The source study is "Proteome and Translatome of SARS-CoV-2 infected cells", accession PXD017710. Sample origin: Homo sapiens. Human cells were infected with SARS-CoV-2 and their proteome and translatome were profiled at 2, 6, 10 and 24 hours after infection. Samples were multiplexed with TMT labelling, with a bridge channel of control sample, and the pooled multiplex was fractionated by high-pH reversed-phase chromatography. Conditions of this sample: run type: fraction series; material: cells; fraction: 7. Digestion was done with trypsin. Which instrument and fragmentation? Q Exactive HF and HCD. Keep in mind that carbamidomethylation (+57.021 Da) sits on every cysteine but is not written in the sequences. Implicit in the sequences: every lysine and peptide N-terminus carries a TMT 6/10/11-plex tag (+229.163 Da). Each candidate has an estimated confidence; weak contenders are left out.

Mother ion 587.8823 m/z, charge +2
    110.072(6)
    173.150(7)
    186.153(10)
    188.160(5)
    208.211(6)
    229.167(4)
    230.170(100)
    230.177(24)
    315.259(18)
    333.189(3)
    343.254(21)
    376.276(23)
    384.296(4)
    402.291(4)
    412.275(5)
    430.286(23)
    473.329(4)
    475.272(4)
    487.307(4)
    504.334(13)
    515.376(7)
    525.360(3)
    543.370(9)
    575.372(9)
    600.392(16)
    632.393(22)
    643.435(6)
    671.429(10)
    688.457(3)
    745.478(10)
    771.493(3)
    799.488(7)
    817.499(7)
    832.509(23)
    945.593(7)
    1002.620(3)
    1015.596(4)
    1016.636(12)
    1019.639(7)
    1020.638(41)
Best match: LSLGAQK, confident
Modifications: only the fixed ones
Formula: C47[13C]8H97N11[15N]2O14
Theoretical neutral mass: 1173.7487 Da
Precursor mass error: +1.1 ppm
Explained intensity: 68%
Backbone bonds with an ion: 6 of 6
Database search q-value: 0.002
Protein match: SH2 domain-containing protein 4A (SH2D4A, Q9H788)
Neutral mass: 1173.750 Da
Fragment ions: 376.276: y1 | 504.334: y2 | 575.372: y3 | 632.393: y4 | 745.478: y5 | 832.509: y6 | 343.254: b1 | 430.286: b2 | 543.370: b3 | 600.392: b4 | 671.429: b5 | 799.488: b6 | 487.307: y2-NH3 | 412.275: b2-H2O | 525.360: b3-H2O | 315.259: a1 | 402.291: a2 | 515.376: a3 | 643.435: a5 | 771.493: a6 | 230.170: intact tag